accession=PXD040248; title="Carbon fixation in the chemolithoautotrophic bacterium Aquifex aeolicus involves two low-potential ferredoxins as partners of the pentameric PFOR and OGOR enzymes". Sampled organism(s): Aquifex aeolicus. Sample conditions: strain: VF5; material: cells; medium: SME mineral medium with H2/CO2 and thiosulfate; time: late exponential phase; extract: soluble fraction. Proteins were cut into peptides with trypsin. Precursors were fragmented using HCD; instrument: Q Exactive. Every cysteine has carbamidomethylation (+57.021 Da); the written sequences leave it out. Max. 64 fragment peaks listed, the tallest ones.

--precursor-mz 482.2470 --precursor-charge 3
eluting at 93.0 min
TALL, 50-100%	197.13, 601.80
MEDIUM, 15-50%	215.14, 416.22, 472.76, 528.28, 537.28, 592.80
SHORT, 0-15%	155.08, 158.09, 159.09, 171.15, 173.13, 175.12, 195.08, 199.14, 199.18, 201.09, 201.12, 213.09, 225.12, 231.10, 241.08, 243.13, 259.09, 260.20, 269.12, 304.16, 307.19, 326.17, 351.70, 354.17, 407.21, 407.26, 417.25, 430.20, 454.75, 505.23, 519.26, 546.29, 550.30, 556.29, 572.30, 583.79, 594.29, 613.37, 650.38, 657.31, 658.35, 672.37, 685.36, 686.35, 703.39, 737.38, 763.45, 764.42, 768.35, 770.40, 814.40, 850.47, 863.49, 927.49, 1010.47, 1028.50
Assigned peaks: 158.09 y1-NH3, 175.12 y1, 215.14 a2, 225.12 b2-H2O, 231.10 int EE-CO, 241.08 int EE-H2O, 243.13 b2, 259.09 int EE, 304.16 y2, 351.70 y5^2+, 354.17 b3-H2O, 407.21 y6-H2O^2+, 416.22 y6^2+, 472.76 y7^2+, 528.28 y4-H2O, 537.28 y8^2+, 546.29 y4, 592.80 y9-H2O^2+, 601.80 y9^2+, 658.35 y10^2+, 685.36 y5-NH3, 814.40 y6-NH3, 927.49 y7-NH3, 1010.47 b8-H2O, 1028.50 b8
Peptide: EIEELERELER (prob. 99%)
Mods: none
Formula: C60H101N17O24
Theoretical neutral mass: 1443.7205 Da
Intensity explained: 70%
Protein match: Uncharacterized protein aq_1476 (aq_1476, O67453)
Protein positions: 38-48
Protein's organism: Aquifex aeolicus
Precursor neutral mass: 1443.719 Da
Order not shown by the fragments: none